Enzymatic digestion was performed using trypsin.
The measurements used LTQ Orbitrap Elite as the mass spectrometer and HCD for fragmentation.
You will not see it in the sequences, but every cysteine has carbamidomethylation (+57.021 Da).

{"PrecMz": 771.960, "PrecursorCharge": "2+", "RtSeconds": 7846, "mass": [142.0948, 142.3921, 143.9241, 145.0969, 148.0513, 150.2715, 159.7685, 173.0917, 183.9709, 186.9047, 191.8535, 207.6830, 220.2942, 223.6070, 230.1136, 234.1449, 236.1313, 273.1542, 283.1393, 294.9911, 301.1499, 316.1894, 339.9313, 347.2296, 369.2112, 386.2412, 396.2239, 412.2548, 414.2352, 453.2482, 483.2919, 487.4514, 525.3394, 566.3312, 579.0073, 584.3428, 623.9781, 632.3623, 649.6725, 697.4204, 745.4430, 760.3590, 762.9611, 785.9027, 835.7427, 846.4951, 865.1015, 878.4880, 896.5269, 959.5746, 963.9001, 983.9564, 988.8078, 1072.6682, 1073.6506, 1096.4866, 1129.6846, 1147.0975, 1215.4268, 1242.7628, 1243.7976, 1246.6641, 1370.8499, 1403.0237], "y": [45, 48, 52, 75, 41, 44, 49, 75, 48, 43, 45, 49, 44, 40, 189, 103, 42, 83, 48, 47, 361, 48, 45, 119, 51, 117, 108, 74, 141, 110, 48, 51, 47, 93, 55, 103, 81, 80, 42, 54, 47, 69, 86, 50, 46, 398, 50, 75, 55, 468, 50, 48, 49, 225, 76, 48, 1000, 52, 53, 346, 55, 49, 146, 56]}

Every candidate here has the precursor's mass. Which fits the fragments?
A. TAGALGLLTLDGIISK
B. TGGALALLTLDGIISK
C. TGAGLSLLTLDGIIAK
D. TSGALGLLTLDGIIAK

The answer is A.

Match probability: 0.99
Marked peaks:
ion	m/z
y11	1129.68
y9	959.57
y8	846.50
b4	301.15
y12	1242.76
y10	1072.67
b3	230.11
y14	1370.85
b5	414.24
y3	347.23
a5	386.24
b6-H2O	453.25
b5-H2O	396.22
b7	584.34
y2	234.14
b7-H2O	566.33
p-H2O++	762.96
a4	273.15
y6	632.36
a2	145.10
b2	173.09
b8	697.42
b4-H2O	283.14
y7	745.44